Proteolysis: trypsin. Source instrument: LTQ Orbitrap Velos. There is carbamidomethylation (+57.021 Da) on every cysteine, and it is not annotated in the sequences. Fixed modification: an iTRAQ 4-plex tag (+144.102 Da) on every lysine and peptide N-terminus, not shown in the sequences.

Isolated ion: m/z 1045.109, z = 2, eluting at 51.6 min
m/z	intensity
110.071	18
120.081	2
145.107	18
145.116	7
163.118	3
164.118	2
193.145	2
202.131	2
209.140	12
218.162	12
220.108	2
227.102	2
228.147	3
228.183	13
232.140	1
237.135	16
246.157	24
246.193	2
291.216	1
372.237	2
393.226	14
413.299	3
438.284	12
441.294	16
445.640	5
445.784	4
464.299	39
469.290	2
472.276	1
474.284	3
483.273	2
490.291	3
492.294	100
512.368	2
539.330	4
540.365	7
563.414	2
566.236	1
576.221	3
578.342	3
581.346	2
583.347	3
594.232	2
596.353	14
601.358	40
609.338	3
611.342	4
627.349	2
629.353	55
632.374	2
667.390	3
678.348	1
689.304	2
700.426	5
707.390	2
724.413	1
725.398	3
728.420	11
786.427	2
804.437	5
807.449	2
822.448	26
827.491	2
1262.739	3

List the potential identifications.
- TFVHVVPAKPEGTFK (99%)

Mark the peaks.
291.216 is y1 | 438.284 is y2 | 539.330 is y3 | 596.353 is y4 | 725.398 is y5 | 822.448 is y6 | 583.347 is y8^2+ | 1262.739 is y9 | 246.157 is b1 | 393.226 is b2 | 492.294 is b3 | 629.353 is b4 | 728.420 is b5 | 827.491 is b6 | 578.342 is y4-H2O | 707.390 is y5-H2O | 804.437 is y6-H2O | 474.284 is b3-H2O | 611.342 is b4-H2O | 218.162 is a1 | 464.299 is a3 | 601.358 is a4 | 700.426 is a5 | 209.140 is VH-CO internal | 227.102 is PE internal | 237.135 is VH internal | 441.294 is PAK internal | 483.273 is FVHV internal | 540.365 is VPAK internal | 667.390 is PAKPE internal | 724.413 is PAKPEG internal | 110.071 is imm H | 120.081 is imm F

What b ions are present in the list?
b1, b2, b3, b4, b5 and b6.

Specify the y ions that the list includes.
y1, y2, y3, y4, y5, y6, y8 and y9.

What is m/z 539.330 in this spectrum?
m/z 539.330 is identified as y3, representing the last 3 residues (TFK), charge 1+.

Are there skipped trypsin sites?
There are none.